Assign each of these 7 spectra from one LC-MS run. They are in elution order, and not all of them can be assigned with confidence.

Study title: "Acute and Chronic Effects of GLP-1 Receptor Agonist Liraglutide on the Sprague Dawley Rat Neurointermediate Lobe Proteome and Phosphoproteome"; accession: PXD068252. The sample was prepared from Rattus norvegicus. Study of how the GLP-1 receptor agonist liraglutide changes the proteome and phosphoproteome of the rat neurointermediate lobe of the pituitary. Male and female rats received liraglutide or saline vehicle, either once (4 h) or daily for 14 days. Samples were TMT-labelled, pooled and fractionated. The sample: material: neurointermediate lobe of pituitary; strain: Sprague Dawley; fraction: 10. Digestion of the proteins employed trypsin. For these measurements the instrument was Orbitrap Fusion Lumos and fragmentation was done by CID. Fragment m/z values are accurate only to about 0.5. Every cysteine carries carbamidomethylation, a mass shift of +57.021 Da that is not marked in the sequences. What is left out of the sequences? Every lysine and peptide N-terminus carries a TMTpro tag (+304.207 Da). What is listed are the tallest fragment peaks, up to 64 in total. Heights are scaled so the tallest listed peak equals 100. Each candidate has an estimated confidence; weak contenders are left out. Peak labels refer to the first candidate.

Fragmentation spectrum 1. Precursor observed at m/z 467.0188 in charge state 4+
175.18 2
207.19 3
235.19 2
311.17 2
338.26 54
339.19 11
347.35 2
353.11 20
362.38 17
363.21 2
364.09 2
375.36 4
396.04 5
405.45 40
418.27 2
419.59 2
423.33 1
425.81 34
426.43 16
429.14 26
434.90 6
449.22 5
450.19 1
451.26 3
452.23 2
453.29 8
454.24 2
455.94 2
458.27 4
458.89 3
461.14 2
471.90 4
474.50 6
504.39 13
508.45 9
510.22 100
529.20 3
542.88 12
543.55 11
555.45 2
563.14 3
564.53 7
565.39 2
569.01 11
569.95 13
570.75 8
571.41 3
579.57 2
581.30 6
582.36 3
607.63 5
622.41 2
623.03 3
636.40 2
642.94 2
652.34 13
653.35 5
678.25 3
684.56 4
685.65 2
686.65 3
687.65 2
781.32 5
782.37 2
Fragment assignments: [(338.26, "y2 +YR"), (453.29, "y3 +N(deam)"), (581.30, "y4 +Q"), (652.34, "y5 +A"), (781.32, "y6 +E"), (508.45, "y8++ +PH"), (418.27, "b1 +L"), (425.81, "b2++ +K"), (542.88, "b4++ +PH"), (607.63, "b5++ +E"), (405.45, "b5+++"), (642.94, "b6++ +A"), (429.14, "b6+++"), (510.22, "b8+++ +QN(deam)"), (454.24, "y3 13C"), (582.36, "y4 13C"), (653.35, "y5 13C"), (782.37, "y6 13C")]
ID: LKPHEAQN(deam)YR, 95%

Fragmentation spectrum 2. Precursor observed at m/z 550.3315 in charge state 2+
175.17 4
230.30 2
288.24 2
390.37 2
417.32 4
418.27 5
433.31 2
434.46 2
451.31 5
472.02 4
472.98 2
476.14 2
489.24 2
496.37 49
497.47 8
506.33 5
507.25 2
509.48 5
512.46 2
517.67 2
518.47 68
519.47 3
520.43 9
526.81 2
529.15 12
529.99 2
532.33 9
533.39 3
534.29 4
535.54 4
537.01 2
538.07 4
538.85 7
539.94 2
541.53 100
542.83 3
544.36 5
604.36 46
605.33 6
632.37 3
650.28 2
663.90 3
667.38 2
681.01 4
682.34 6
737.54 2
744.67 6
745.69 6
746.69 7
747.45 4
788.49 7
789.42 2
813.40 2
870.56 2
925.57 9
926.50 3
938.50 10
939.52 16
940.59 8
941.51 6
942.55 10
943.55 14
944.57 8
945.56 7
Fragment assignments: [(175.17, "y1 +R"), (496.37, "y4 +IAH"), (682.34, "y6 +AD"), (418.27, "b1 +L"), (604.36, "b3 +AD"), (788.49, "b5 +IA"), (925.57, "b6 +H"), (541.53, "prec-H2O++"), (497.47, "y4 13C"), (605.33, "b3 13C"), (789.42, "b5 13C"), (926.50, "b6 13C")]
ID: LADIAHR, 85%

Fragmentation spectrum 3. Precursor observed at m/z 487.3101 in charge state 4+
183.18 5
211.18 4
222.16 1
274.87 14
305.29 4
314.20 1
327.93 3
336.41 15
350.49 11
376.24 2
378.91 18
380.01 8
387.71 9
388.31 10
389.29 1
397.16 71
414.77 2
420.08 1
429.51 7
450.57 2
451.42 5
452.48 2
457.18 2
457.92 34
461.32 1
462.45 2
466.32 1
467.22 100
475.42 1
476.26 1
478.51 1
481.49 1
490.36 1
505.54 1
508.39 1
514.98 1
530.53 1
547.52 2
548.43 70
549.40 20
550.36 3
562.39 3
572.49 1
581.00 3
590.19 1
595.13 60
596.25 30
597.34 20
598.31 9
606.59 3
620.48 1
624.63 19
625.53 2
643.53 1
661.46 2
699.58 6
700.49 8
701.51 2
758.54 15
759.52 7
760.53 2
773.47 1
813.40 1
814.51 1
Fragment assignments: [(451.42, "y1 +K"), (548.43, "y2 +P"), (274.87, "y2++"), (758.54, "y4 +PL"), (624.63, "y6++ +GK"), (562.39, "b2 +AW"), (699.58, "b3 +H"), (350.49, "b3++"), (378.91, "b4++ +G"), (595.13, "b5++ +K"), (397.16, "b5+++"), (467.22, "b7+++ +PL"), (452.48, "y1 13C"), (549.40, "y2 13C"), (759.52, "y4 13C")]
ID: AWHGKPLPK, 99%

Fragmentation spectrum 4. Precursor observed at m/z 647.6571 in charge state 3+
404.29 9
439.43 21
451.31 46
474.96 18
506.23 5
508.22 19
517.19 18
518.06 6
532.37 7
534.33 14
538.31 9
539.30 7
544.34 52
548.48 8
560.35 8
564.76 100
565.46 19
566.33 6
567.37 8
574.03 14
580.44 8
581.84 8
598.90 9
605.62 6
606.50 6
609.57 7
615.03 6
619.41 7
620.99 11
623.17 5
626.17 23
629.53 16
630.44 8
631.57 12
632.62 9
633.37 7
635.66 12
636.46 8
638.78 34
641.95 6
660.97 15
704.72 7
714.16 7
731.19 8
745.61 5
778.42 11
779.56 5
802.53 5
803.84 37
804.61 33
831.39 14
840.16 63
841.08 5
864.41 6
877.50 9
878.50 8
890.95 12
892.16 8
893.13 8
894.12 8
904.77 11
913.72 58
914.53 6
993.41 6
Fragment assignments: [(534.33, "y5"), (864.41, "y8 +NES"), (993.41, "y9 +E"), (404.29, "b1 +V"), (567.37, "b2 +Y"), (778.42, "b4 +PN"), (877.50, "b5 +V"), (660.97, "b9++"), (840.16, "b13++"), (913.72, "b14++ +F"), (779.56, "b4 13C")]
ID: VYPNVAENESAEAFP, 90%

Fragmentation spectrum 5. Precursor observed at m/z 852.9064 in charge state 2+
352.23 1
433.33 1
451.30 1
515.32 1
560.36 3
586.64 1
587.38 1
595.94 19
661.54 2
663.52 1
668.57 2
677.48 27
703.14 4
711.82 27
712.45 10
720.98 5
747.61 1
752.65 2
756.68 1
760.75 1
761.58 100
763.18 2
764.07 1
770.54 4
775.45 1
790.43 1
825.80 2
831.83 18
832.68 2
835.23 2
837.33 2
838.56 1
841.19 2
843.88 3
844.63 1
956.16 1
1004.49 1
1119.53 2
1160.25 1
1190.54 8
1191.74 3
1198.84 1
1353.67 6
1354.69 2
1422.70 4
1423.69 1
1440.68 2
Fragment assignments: [(352.23, "y3 +SVF"), (1004.49, "b6"), (1119.53, "b7 +D"), (1190.54, "b8 +A"), (1353.67, "b9 +Y"), (1440.68, "b10 +S"), (1422.70, "b10-H2O"), (843.88, "prec-H2O++"), (1354.69, "b9 13C")]
ID: QDLNDNDAYSVF, 90%

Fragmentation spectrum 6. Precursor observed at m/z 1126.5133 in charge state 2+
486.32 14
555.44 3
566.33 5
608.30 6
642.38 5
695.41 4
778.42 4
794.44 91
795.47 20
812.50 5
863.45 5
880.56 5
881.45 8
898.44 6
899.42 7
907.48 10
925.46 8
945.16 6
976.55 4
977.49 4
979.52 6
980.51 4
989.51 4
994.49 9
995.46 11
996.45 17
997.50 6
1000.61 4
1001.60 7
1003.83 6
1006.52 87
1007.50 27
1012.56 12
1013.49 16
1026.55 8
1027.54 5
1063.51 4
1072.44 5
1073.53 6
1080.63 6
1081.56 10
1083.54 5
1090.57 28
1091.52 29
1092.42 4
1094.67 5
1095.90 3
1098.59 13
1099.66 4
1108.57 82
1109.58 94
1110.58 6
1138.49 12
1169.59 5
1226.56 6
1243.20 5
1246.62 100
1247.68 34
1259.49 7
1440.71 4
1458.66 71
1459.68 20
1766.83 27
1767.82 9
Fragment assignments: [(486.32, "y4"), (794.44, "y7 +PPN"), (1006.52, "y9 +PD"), (1169.59, "y10 +Y"), (1226.56, "y11 +G"), (898.44, "b5"), (1026.55, "b6 +Q"), (1083.54, "b7 +G"), (1246.62, "b8 +Y"), (1458.66, "b10 +PD"), (1766.83, "b13 +PPN"), (989.51, "y9-NH3"), (880.56, "b5-H2O"), (881.45, "b5-NH3"), (1440.71, "b10-H2O"), (795.47, "y7 13C"), (1007.50, "y9 13C"), (1027.54, "b6 13C"), (1247.68, "b8 13C"), (1459.68, "b10 13C"), (1767.82, "b13 13C")]
ID: DFSEDQGYPDPPNPCPL, 90%

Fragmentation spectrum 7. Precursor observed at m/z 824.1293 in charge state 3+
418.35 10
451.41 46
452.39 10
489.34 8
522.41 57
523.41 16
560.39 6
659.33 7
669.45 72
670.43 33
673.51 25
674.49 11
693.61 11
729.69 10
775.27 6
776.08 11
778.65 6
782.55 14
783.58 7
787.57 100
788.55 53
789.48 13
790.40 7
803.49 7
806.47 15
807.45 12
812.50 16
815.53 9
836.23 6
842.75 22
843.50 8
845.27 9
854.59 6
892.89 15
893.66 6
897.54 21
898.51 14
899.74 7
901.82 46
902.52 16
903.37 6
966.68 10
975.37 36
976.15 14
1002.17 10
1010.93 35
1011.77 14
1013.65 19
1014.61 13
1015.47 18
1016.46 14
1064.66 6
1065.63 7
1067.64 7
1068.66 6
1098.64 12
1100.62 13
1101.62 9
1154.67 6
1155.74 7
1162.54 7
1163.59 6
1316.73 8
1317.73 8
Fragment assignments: [(451.41, "y1 +K"), (522.41, "y2 +A"), (669.45, "y3 +F"), (782.55, "y4 +I"), (897.54, "y5 +D"), (1067.64, "y7 +GL"), (1154.67, "y8 +S"), (418.35, "b1 +L"), (489.34, "b2 +A"), (560.39, "b3 +A"), (673.51, "b4 +L"), (1316.73, "b10"), (787.57, "b13++ +SGL"), (845.27, "b14++ +D"), (901.82, "b15++ +I"), (975.37, "b16++ +F"), (1010.93, "b17++ +A"), (693.61, "b11-H2O++"), (778.65, "b13-H2O++"), (836.23, "b14-H2O++"), (452.39, "y1 13C"), (523.41, "y2 13C"), (670.43, "y3 13C"), (674.49, "b4 13C"), (783.58, "y4 13C"), (898.51, "y5 13C"), (1068.66, "y7 13C"), (1317.73, "b10 13C")]
ID: LAALN(deam)PESNTSGLDIFAK, 50%; LAALNPESN(deam)TSGLDIFAK, 40%
Too few site-determining ions to place the modification firmly.